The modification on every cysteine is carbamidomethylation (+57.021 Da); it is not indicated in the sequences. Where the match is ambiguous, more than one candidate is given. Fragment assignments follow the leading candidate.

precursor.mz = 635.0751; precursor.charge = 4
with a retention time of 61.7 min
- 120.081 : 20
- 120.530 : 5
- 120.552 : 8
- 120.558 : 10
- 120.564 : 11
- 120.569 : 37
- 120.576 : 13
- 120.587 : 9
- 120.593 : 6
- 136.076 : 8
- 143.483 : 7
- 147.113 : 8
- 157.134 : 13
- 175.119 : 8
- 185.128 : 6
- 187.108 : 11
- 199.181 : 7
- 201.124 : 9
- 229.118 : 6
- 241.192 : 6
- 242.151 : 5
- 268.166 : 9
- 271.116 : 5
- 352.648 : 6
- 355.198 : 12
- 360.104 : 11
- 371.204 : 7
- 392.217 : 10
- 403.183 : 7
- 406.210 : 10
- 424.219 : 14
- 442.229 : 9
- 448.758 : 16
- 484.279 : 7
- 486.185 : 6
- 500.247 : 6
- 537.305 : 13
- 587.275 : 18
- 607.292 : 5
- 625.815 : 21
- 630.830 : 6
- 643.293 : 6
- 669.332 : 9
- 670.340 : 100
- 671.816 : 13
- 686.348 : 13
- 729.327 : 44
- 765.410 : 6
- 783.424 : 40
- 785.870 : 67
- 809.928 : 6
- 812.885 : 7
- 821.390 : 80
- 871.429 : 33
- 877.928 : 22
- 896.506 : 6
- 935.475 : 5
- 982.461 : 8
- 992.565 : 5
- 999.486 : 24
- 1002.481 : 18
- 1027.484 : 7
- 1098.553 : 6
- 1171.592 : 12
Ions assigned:
147.113	y1
157.134	int. LA-CO
185.128	int. LA
187.108	int. VS
201.124	int. LS
229.118	int. ID
268.166	b3
355.198	b4
360.104	int. DED
371.204	y3
403.183	int. SSID
424.219	b5-H2O
442.229	b5
500.247	y4
537.305	b6-H2O
587.275	y5
607.292	y11²⁺
670.340	b7
671.816	y12²⁺
686.348	y6
729.327	y13²⁺
765.410	b8-H2O
783.424	b8
785.870	y14²⁺
821.390	y15²⁺
871.429	y8
877.928	y16²⁺
896.506	b9
982.461	y9-NH3
999.486	y9
1098.553	y10
Call: (+26)-AGLSSIDLLALDEDVQGQVSESHK [uncertain, 60%]

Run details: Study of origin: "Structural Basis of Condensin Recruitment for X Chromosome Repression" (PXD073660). The sample was sourced from Caenorhabditis elegans. Conditions of this sample: treatment: BS3 cross-linking; dose: 0.5 mM BS3; extract: in-gel trypsin digest of cross-linked bands. Digestion of the proteins employed trypsin. Instrument used: Orbitrap Ascend.